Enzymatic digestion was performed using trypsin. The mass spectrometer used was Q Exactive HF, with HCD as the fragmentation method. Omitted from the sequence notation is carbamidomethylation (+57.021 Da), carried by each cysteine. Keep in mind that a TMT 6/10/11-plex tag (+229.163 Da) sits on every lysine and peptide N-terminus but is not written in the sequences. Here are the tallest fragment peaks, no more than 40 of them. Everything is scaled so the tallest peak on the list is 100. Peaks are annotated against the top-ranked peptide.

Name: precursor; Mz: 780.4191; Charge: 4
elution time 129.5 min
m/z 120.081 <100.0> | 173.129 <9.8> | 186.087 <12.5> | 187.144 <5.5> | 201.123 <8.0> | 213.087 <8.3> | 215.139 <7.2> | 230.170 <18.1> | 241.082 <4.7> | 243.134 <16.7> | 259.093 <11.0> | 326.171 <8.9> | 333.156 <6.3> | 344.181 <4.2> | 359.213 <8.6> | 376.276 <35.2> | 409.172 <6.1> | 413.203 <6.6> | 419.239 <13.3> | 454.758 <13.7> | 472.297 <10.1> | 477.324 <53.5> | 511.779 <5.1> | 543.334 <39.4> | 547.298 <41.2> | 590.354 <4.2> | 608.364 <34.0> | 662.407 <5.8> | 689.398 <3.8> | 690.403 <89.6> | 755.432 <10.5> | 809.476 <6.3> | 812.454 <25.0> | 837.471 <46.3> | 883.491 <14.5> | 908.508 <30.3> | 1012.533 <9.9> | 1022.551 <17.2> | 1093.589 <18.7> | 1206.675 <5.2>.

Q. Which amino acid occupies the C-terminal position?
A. Residue: lysine (K).

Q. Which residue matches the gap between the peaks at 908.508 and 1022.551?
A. The spacing of 114.043 matches asparagine (N), whose residue mass is 114.043.

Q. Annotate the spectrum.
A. 120.08 = imm F, 173.13 = int. SI-CO, 186.09 = int. AN, 187.14 = int. TI-CO, 201.12 = int. SI, 215.14 = int. TI, 230.17 = cleaved tag, 241.08 = int. EE-H2O, 243.13 = int. LE, 259.09 = int. EE, 326.17 = int. IET-H2O, 333.16 = int. FAN, 344.18 = int. IET, 359.21 = b1, 376.28 = y1, 472.30 = b2, 477.32 = y2, 543.33 = b3, 590.35 = y3-H2O, 608.36 = y3, 662.41 = a4, 690.40 = b4, 755.43 = y4, 809.48 = a5, 812.45 = y5, 837.47 = b5, 883.49 = y6, 908.51 = b6, 1012.53 = y7, 1022.55 = b7, 1093.59 = b8, 1206.68 = b9

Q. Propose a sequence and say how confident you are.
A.
- ELAFFANALEEVSIETIEAGFMTK	secure

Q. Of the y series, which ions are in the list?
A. y1, y2, y3, y4, y5, y6 and y7.